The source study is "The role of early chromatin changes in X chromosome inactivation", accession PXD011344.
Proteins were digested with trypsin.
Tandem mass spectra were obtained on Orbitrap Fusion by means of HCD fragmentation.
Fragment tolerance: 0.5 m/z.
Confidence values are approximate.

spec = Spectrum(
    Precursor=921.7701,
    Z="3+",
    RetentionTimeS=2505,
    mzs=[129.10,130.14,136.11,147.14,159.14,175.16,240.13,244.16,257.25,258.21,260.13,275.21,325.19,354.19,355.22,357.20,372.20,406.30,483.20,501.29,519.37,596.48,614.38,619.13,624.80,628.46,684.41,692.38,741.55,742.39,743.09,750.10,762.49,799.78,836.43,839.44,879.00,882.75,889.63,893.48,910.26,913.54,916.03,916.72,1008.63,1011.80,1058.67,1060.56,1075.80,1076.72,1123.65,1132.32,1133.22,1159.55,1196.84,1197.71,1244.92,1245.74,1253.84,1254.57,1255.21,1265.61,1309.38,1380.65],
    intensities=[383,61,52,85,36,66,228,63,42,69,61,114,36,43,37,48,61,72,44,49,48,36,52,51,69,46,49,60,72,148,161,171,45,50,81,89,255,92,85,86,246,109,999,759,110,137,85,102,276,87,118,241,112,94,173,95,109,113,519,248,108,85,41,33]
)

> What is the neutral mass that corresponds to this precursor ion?
2762.288 Da [(m/z − 1.00728) × 3].

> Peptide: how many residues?
Residue count: 22.

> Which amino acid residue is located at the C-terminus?
K = lysine.

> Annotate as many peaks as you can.
y1 = 147.14, y2 = 275.21, y3 = 406.30, y4 = 519.37, y4 2+ = 260.13, y6 = 762.49, y7 = 893.48, y8 = 1008.63, y10 = 1265.61, y11 = 1380.65, y16 2+ = 1011.80, y17 2+ = 1075.80, y18 2+ = 1132.32, y19 2+ = 1196.84, y20 2+ = 1253.84, y20 3+ = 836.43, b3 = 372.20, b5 = 614.38, b6 = 742.39, b10 = 1254.57, b11 2+ = 692.38, b12 2+ = 750.10, b17 2+ = 1058.67, y1-H2O = 129.10, y2-H2O = 257.25, b2-H2O = 240.13, b3-H2O = 354.19, b4-H2O = 483.20, b7-NH3 = 839.44, b20 2+ or y20-H2O 2+ = 1244.92, precursor-H2O 3+ = 916.03

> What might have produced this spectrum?
EKNEIQNRLEEDQEDMNELMKK (confidence 99%)